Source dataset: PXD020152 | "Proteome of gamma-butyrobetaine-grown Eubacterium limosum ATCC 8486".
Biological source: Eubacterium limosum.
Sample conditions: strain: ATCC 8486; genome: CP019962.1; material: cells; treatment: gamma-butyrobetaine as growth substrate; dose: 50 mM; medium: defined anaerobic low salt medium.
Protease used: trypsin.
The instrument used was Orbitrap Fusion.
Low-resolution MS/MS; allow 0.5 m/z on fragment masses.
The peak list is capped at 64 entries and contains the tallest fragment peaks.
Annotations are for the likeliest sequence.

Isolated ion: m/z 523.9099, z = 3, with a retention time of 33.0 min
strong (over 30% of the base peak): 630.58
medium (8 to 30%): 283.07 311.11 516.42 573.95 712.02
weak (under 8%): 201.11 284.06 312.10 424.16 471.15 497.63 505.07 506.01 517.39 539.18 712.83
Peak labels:
a2 283.07
b2 311.11
y7^2 516.42
b4 539.18
y8^2 573.95
y9^2 630.58
y10^2 712.02
Candidate: FYLDFHWEQER, 0.99
Modifications: none
Theoretical neutral mass: 1568.7048 Da
Explained intensity: 91%
Cleavages seen: 4 of 10
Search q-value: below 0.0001
Observed mass: 1568.708 Da